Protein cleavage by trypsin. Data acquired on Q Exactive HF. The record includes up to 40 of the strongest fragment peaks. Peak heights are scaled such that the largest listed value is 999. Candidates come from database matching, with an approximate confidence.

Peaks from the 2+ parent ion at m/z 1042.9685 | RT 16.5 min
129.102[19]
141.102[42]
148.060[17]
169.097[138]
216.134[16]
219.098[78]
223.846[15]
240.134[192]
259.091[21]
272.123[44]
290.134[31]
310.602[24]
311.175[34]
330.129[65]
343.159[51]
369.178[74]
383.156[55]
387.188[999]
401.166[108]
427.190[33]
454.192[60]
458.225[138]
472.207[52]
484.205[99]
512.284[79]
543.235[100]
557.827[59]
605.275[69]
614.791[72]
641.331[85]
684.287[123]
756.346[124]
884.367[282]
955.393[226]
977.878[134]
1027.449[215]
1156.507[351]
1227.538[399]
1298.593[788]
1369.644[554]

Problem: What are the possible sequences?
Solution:
* GSKPAAEDAEAEAAAEEAPAAE, 0.99

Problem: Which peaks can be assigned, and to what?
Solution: 387.188 [y4], 1298.593 [b14], 1369.644 [b15], 1227.538 [b13], 1156.507 [b12], 1027.449 [b11], 240.134 [internal-PAA], 169.097 [internal-PA], 458.225 [y5], 756.346 [b8], 401.166 [internal-AEAE], 484.205 [internal-PAAED], 641.331 [b7], 512.284 [b6], 219.098 [y2], 369.178 [y4-18], 605.275 [b13-18^2], 330.129 [internal-EAE], 343.159 [internal-AEAA], 272.123 [y3-18], 141.102 [internal-PA-28], 290.134 [y3], 259.091 [internal-EE], 148.060 [y1], 216.134 [internal-SK]